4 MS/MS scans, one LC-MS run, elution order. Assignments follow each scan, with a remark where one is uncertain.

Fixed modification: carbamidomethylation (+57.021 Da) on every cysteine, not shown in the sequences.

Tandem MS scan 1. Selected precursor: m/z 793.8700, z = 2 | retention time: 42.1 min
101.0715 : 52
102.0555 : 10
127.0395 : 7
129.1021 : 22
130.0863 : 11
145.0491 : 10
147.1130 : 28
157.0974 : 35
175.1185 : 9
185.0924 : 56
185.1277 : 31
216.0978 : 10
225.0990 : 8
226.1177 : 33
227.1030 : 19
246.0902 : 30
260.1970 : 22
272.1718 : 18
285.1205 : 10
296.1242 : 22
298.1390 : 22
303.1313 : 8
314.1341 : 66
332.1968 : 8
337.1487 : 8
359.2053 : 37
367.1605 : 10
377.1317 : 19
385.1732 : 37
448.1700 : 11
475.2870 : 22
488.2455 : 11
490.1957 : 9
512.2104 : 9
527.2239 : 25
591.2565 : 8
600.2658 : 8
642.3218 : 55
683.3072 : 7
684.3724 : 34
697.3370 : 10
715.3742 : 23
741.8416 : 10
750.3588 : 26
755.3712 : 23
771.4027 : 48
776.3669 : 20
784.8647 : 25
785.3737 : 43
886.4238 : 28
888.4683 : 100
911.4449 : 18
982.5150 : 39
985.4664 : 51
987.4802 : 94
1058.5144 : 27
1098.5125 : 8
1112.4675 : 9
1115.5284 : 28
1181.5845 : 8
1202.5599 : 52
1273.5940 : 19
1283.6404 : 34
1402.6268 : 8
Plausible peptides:
1) SPEASQTDSPVESPR	confident
Modified residues: none | Observed mass: 1585.725 Da
Identified fragments:
101.0715 → Q immonium
102.0555 → E immonium
157.0974 → a2
175.1185 → y1
185.0924 → b2
216.0978 → int SQ
227.1030 → int PE
272.1718 → y2
296.1242 → b3-H2O
298.1390 → int PEA
314.1341 → b3
359.2053 → y3
367.1605 → b4-H2O
385.1732 → b4
488.2455 → y4
600.2658 → b6
683.3072 → b7-H2O
684.3724 → y6
741.8416 → y14-NH3²⁺
750.3588 → y14²⁺
771.4027 → y7
784.8647 → prec-H2O²⁺
886.4238 → y8
987.4802 → y9
1098.5125 → y10-NH3
1115.5284 → y10
1202.5599 → y11
1273.5940 → y12
1402.6268 → y13

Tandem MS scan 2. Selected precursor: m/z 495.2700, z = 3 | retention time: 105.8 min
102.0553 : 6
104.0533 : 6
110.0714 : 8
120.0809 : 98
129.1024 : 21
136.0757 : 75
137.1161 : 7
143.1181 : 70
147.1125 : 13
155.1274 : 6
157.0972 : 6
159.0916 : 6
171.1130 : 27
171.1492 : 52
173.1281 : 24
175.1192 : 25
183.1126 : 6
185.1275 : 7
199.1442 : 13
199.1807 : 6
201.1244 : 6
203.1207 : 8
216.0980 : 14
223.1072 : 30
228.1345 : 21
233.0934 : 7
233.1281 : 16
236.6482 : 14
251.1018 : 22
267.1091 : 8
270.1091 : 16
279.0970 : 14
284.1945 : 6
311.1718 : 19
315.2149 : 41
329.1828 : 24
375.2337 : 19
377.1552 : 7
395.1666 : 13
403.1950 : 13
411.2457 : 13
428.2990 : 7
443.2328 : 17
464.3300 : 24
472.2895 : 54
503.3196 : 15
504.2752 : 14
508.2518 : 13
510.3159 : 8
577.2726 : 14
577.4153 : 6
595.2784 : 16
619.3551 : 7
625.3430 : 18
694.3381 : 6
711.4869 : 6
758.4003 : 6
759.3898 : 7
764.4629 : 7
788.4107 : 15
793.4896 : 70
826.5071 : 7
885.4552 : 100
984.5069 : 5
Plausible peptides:
1) AVIN(deam)TVPYDVVHR	fairly confident
2) AVINTVPYDVVHR as its M+1 isotope	doubtful
Modified residues: deamidation on N4 | Observed mass: 1482.788 Da
Identified fragments, taking the likeliest candidate:
110.0714 → H immonium
136.0757 → Y immonium
143.1181 → a2
171.1130 → b2
175.1192 → y1
284.1945 → b3
411.2457 → y3
443.2328 → y7²⁺
510.3159 → y4
625.3430 → y5
788.4107 → y6
885.4552 → y7

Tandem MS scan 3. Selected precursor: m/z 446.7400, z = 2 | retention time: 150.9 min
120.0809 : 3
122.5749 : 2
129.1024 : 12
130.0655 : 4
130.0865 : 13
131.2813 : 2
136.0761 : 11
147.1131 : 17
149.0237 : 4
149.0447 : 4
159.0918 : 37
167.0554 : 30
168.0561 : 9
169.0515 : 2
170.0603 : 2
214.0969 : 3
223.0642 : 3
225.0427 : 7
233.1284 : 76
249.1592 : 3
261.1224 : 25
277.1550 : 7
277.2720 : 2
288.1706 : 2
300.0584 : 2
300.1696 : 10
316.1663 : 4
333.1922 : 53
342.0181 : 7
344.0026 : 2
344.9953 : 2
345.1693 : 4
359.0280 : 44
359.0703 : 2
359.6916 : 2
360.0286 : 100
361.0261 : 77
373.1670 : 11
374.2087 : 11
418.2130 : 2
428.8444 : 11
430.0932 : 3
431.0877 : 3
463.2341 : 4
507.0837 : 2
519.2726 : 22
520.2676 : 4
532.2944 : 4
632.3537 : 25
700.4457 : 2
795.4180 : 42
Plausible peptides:
1) PYLWWK	confident
Modified residues: none | Observed mass: 891.465 Da
Identified fragments:
129.1024 → y1-H2O
130.0865 → y1-NH3
136.0761 → Y immonium
147.1131 → y1
159.0918 → W immonium
233.1284 → a2
249.1592 → int YL-CO
261.1224 → b2
277.1550 → int YL
300.1696 → int LW
316.1663 → y2-NH3
333.1922 → y2
345.1693 → int WW-CO
373.1670 → int WW
374.2087 → b3
463.2341 → int YLW
519.2726 → y3
632.3537 → y4
795.4180 → y5

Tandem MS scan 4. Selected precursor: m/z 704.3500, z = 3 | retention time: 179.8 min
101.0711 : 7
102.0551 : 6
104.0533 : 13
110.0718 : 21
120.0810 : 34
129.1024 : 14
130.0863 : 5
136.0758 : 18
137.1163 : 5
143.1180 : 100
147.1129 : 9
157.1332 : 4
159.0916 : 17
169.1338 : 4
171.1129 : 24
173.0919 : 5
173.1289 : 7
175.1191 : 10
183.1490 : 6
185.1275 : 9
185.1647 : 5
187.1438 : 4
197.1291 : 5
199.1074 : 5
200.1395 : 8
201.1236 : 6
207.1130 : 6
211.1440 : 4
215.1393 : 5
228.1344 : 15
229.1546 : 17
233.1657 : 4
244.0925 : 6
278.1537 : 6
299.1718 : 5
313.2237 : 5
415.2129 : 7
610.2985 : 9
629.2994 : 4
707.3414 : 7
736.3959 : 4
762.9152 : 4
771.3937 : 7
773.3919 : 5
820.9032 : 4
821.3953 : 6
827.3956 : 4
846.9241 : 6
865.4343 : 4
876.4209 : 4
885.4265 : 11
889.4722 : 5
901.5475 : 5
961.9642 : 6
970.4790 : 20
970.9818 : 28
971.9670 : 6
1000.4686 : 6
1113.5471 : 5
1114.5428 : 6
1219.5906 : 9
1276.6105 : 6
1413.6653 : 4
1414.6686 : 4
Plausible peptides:
1) GIGIENIHYLNDGLWHMK as its M+1 isotope	tentative
2) GIGIEN(deam)IHYLNDGLWHMK	doubtful
Observed mass: 2110.028 Da (M+1 peak)
Identified fragments, taking the likeliest candidate:
102.0551 → E immonium
104.0533 → M immonium
110.0718 → H immonium
129.1024 → y1-H2O
130.0863 → y1-NH3
136.0758 → Y immonium
143.1180 → a2
147.1129 → y1
159.0916 → W immonium
171.1129 → b2
200.1395 → a3
228.1344 → b3
244.0925 → int EN
278.1537 → y2
415.2129 → y3
707.3414 → y11²⁺
771.3937 → y6
820.9032 → y13²⁺
876.4209 → y14-H2O²⁺
885.4265 → y14²⁺
961.9642 → y16-NH3²⁺
970.4790 → y16²⁺
970.9818 → y16²⁺+i
1000.4686 → y8
1113.5471 → y9
1114.5428 → y9+i
1276.6105 → y10
1413.6653 → y11
1414.6686 → y11+i

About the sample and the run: Source organism: Homo sapiens. The peptides result from digestion with trypsin. Acquired with HCD fragmentation.